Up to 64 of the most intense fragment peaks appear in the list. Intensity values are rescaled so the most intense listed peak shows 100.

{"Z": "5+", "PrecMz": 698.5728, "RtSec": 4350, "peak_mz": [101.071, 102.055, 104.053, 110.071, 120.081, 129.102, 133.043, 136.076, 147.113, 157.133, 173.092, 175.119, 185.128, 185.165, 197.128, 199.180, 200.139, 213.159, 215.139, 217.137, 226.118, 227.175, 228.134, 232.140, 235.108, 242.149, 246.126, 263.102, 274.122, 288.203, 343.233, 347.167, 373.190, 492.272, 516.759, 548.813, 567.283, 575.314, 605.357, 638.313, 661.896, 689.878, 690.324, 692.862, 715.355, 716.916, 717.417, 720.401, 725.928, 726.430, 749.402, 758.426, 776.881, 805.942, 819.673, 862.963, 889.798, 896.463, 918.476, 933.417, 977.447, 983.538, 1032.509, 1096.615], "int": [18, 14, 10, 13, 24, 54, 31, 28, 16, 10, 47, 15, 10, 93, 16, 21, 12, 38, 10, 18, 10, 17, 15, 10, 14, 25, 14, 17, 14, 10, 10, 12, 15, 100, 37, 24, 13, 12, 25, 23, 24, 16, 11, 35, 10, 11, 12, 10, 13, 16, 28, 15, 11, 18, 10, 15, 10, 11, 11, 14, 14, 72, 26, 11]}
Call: VIC[+57.0215]ILSHPIKNTNDANSC[+57.0215]QIIIPQNQVNRK isolated at M+1
Certainty: 0.80
Alternative assignments: something else (0.20)
Ions assigned:
ion	m/z
immonium Q	101.071
immonium H	110.071
y1-H2O	129.102
immonium C(cam)	133.043
y1	147.113
a2	185.165
b2	213.159
b3	373.190
y8++	492.272
y9++	548.813
internal-PQNQV	567.283
y10++	605.357
y11++	661.896
y12-NH3++	717.417
y12++	725.928
y12++ isotope	726.430
y6	758.426
y13++	805.942
y8	983.538
y9	1096.615

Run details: The biological material was derived from Homo sapiens. Peptides were produced with trypsin as the protease. Method used for fragmentation: HCD.